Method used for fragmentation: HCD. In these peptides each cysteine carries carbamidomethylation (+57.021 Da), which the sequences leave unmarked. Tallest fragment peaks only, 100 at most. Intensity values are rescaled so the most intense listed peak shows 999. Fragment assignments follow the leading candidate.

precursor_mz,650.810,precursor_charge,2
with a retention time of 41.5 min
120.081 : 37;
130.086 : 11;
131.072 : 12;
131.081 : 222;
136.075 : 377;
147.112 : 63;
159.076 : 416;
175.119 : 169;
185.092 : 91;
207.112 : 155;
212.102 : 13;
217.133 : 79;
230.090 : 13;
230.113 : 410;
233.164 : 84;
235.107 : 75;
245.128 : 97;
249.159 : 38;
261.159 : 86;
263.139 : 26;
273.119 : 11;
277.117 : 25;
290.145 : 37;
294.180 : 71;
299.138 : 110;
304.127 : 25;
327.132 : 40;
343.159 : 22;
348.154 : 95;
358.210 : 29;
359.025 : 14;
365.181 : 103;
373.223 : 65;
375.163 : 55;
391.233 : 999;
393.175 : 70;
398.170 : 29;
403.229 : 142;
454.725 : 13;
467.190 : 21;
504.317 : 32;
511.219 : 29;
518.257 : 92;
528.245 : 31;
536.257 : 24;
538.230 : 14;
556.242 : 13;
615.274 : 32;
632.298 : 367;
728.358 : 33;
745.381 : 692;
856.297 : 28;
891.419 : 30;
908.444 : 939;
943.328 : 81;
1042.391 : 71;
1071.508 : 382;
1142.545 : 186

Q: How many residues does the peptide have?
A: Number of residues: 11.

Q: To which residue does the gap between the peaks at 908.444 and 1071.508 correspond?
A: The interval measures 163.064 and matches tyrosine (Y), residue mass 163.063.

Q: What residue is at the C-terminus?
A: Residue: arginine (R).

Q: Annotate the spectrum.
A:
175.119,y1 +R
290.145,y2 +D
403.229,y3 +L
518.257,y4 +D
632.298,y5 +N
745.381,y6 +L
908.444,y7 +Y
454.725,y7++
1071.508,y8 +Y
536.257,y8++
1142.545,y9 +A
159.076,b2 +SA
230.113,b3 +A
393.175,b4 +Y
556.242,b5 +Y
273.119,y2-NH3
615.274,y5-NH3
728.358,y6-NH3
891.419,y7-NH3
212.102,b3-H2O
375.163,b4-H2O
538.230,b5-H2O
131.081,a2
365.181,a4
528.245,a5
207.112,internal AY-CO
235.107,internal AY
299.138,internal YY-CO
327.132,internal YY
343.159,internal LND
398.170,internal AYY
136.075,immonium Y

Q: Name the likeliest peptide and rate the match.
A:
  SAAYYLNDLDR: 99%

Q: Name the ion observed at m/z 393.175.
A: Peak at m/z 393.175, assigned b4: the first 4 residues (SAAY), charge 1+.

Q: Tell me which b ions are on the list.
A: b2, b3, b4 and b5.

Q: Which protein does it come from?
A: Guanine nucleotide-binding protein G(t) subunit alpha-3 (GNAT3, A8MTJ3), residues 151 to 161; number of other genes with the same peptide: 1.

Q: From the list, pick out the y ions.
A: y1, y2, y3, y4, y5, y6, y7, y8 and y9.